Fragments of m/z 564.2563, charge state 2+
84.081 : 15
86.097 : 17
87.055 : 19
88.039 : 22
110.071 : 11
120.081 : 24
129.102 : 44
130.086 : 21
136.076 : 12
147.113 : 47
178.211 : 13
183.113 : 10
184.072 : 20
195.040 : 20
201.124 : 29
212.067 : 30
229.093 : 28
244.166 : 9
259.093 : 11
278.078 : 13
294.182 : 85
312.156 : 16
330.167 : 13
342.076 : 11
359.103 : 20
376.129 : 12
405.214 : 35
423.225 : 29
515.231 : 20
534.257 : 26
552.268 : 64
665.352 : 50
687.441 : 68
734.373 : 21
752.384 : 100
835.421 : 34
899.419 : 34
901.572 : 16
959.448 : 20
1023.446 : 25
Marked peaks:
147.113: y1 +K
294.182: y2 +F
423.225: y3 +E
552.268: y4 +E
665.352: y5 +L
752.384: y6 +S
899.419: y7 +M(ox)
229.093: b2 +NN
376.129: b3 +M(ox)
129.102: y1-H2O
130.086: y1-NH3
405.214: y3-H2O
534.257: y4-H2O
734.373: y6-H2O
835.421: y7-CH4SO
212.067: b2-NH3
359.103: b3-NH3
87.055: a1
183.113: internal SL-H2O
201.124: internal SL
259.093: internal EE
312.156: internal SLE-H2O
330.167: internal SLE
84.081: Imm-K-NH3
86.097: Imm-L/I
120.081: Imm-F
What it could be:
- NNM(ox)SLEEFK - confident, 99%
Modified residues: oxidation on M3
Chemical formula: C47H74N12O18S
Precursor error: +1.4 ppm
Explained intensity: 75%
Bond coverage: 7 of 8
Measured neutral mass: 1126.498 Da
Residues whose order the peaks leave open: none

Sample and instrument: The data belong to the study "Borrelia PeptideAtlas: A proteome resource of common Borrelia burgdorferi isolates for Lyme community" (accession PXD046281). The sample originates from Borreliella burgdorferi. Recorded for this sample: run type: fraction series; strain: B31-5A4; extract: total proteome, high pH reversed-phase fractionation; fraction: fraction 9.